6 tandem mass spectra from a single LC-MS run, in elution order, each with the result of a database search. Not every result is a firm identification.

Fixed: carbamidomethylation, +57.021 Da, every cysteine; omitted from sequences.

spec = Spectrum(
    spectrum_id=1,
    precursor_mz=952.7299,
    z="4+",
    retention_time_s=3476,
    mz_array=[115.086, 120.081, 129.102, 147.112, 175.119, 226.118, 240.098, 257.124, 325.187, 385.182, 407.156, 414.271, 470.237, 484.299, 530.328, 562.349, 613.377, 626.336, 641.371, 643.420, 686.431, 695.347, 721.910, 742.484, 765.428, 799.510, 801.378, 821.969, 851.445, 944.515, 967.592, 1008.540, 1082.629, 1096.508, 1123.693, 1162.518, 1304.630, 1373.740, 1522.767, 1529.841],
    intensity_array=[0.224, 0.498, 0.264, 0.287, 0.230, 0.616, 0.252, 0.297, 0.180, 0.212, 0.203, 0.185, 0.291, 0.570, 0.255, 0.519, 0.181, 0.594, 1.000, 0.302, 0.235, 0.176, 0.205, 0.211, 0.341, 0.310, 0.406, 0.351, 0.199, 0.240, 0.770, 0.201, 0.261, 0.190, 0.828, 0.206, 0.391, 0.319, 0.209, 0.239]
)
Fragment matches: imm F 120.081, y1-H2O 129.102, y1 147.112, internal PQV 325.187, internal QQQ 385.182, internal SGFD 407.156, y9++ 484.299, y5 530.328, b6 626.336, y7 742.484, b8 851.445, y9 967.592, y13 1373.740
Peptide call: RLAGNNPQGGSQQQQQQQQNMLSGFDPQVLAQALK
Conf.: 0.90

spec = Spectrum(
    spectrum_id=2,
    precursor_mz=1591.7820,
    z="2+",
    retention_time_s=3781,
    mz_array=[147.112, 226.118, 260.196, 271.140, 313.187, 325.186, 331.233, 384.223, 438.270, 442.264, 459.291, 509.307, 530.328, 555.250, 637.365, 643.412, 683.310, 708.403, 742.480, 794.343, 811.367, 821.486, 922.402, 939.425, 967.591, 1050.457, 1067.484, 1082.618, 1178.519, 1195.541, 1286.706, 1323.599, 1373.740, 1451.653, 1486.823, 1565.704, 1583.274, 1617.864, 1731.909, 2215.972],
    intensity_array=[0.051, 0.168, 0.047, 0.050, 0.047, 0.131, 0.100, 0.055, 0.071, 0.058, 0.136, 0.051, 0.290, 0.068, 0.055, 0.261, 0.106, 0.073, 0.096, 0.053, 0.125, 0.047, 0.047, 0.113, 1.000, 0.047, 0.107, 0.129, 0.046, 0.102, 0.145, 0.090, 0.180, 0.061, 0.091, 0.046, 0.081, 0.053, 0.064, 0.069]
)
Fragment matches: y1 147.112, b2 226.118, y2 260.196, internal AQA 271.140, internal LAQ 313.187, internal PQV 325.186, y3 331.233, internal LAQA 384.223, internal PQVL 438.270, y4-NH3 442.264, y4 459.291, internal PQVLA 509.307, y5 530.328, b6 555.250, internal PQVLAQ 637.365, y6 643.412, b7 683.310, y7 742.480, b8-NH3 794.343, b8 811.367, b9-NH3 922.402, b9 939.425, y9 967.591, b10-NH3 1050.457, b10 1067.484, y10 1082.618, b11-NH3 1178.519, b11 1195.541, y12 1286.706, b12 1323.599, y13 1373.740, b13 1451.653, y14 1486.823, b14 1565.704, precursor-NH3++ 1583.274, y15 1617.864, y16 1731.909, b20 2215.972
Peptide call: PQGGSQQQQQQQQNMLSGFDPQVLAQALK
Conf.: 0.99

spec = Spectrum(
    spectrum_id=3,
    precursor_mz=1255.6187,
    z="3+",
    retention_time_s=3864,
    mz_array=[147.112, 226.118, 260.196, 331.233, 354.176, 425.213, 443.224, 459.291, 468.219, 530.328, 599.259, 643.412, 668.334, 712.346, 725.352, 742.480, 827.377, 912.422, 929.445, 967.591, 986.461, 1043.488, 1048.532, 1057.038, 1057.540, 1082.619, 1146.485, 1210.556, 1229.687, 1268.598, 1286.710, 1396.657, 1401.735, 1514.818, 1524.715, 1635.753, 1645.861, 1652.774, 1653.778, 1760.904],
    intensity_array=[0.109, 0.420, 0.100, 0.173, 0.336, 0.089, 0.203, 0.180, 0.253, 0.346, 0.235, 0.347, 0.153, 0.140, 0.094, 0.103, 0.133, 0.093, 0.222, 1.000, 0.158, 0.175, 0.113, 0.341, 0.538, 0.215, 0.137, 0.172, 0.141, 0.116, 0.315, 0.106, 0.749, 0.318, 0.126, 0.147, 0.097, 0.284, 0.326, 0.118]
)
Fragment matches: y1 147.112, internal PQ 226.118, y2 260.196, y3 331.233, internal PQQ 354.176, b5-H2O 425.213, b5 443.224, y4 459.291, internal PQQN 468.219, y5 530.328, internal PQQNM 599.259, y6 643.412, b7 668.334, internal PQQNML 712.346, b8 725.352, y7 742.480, b10-NH3 912.422, b10 929.445, y9 967.591, b11 986.461, b12 1043.488, y19-NH3++ 1048.532, y19++ 1057.038, y19++ isotope 1057.540, y10 1082.619, y11 1229.687, b14 1268.598, y12 1286.710, b15 1396.657, y13 1401.735, y14 1514.818, b16 1524.715, b17-NH3 1635.753, y15 1645.861, b17 1652.774, b17 isotope 1653.778
Peptide call: LAGSNPQGGFGGPQQQQPQQNMLN[+0.9840]GFDPQVLAQALK
Conf.: 0.99

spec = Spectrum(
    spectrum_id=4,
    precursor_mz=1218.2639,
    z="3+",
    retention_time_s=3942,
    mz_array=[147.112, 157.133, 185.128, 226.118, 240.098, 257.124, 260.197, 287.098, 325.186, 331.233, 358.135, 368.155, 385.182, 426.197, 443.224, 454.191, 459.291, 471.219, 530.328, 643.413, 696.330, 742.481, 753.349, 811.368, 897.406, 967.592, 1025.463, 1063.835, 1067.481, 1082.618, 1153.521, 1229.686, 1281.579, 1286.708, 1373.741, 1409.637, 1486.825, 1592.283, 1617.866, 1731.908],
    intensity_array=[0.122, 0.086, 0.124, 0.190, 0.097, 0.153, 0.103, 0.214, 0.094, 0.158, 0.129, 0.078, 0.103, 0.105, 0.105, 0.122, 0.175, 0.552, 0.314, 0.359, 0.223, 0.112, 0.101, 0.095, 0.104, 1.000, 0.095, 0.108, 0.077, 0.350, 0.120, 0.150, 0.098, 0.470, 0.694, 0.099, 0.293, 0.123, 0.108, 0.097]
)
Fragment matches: y1 147.112, a2 157.133, b2 185.128, internal PQ 226.118, internal QQ 257.124, y2 260.197, internal GN[+0.9840]N 287.098, internal PQV 325.186, y3 331.233, internal AGN[+0.9840]N 358.135, internal QQQ 385.182, a5 443.224, b5-NH3 454.191, y4 459.291, b5 471.219, y5 530.328, y6 643.413, b7 696.330, y7 742.481, b8 753.349, b10 897.406, y9 967.592, b11 1025.463, y10 1082.618, b12 1153.521, y11 1229.686, b13 1281.579, y12 1286.708, y13 1373.741, b14 1409.637, y14 1486.825, y15 1617.866, y16 1731.908
Peptide call: LAGN[+0.9840]NPQGGSQQQQQQQQNMLSGFDPQVLAQALK
Conf.: 0.50
Close rivals: LAGNN[+0.9840]PQGGSQQQQQQQQNMLSGFDPQVLAQALK 0.45
The fragments leave the site open.

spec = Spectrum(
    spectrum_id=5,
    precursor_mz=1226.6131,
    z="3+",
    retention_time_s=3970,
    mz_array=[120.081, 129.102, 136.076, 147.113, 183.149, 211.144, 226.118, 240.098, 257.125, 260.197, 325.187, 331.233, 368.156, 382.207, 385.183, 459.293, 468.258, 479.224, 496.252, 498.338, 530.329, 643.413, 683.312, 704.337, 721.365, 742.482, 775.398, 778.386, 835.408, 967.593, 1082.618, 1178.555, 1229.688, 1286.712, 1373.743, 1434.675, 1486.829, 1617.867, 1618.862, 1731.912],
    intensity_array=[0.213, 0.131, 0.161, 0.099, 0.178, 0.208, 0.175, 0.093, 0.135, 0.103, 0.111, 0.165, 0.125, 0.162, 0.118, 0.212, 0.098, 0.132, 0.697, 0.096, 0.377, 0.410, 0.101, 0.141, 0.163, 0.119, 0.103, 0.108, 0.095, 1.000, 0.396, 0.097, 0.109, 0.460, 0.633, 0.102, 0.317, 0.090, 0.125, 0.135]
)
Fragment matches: imm F 120.081, y1-H2O 129.102, y1 147.113, a2 183.149, b2 211.144, internal PQ 226.118, internal QQ 257.125, y2 260.197, internal PQV 325.187, y3 331.233, b4 382.207, internal QQQ 385.183, y4 459.293, a5 468.258, b5-NH3 479.224, b5 496.252, y5 530.329, y6 643.413, b7-NH3 704.337, b7 721.365, y7 742.482, b8 778.386, b9 835.408, y9 967.593, y10 1082.618, b12 1178.555, y11 1229.688, y12 1286.712, y13 1373.743, b14 1434.675, y14 1486.829, y15 1617.867, y15 isotope 1618.862, y16 1731.912
Peptide call: [+26.0157]-LAGNNPQGGSQQQQQQQQNMLSGFDPQVLAQALK
Conf.: 0.80

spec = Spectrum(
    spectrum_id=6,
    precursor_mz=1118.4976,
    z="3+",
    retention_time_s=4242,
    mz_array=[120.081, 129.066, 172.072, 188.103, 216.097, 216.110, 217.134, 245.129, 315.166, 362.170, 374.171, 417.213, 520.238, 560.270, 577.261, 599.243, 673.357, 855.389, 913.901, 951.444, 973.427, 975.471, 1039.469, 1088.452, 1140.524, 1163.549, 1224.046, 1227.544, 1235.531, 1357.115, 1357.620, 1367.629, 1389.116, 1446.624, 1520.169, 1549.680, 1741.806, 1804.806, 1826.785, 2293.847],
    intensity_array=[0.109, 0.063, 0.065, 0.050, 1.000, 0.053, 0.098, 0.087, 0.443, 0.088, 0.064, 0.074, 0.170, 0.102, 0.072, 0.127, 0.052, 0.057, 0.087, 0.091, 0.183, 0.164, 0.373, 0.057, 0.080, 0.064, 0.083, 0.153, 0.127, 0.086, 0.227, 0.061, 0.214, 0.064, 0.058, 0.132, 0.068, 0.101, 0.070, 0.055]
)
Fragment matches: imm F 120.081, a2 188.103, b2 216.097, internal PF-CO 217.134, internal PF 245.129, b3 315.166, internal VFD 362.170, internal PFE 374.171, y10++ 520.238, b5 577.261, y8 855.389, y10-CH4SO 975.471, y10 1039.469, y11 1140.524, y12-CH4SO 1163.549, y12 1227.544, y25-CH4SO++ 1357.115, y25-CH4SO++ isotope 1357.620, y25++ 1389.116, y26++ 1446.624, y27++ 1520.169, b13 1549.680, y17 1804.806
Peptide call: TNVFDPFSLDLYDPFEGFSTPSGM[+15.9949]TNTTSK with a sodium ion in place of a proton (+21.982 Da) (unlocalised)
Conf.: 0.40

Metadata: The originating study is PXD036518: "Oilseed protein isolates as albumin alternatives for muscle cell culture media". The study tests bulk oilseed protein isolates from rapeseed, cottonseed and soybean as cheap replacements for recombinant albumin in serum-free media for bovine muscle stem cells. The isolates were characterized by shotgun proteomics to relate their protein composition to their function in culture. Experimental condition: organism: Brassica napus; material: rapeseed protein isolate; extract: alkaline extraction, acid precipitation, soluble at pH 7.2, ultrafiltration 3 kDa. enzyme=trypsin. MS/MS on Orbitrap Exploris 480, fragmentation by HCD.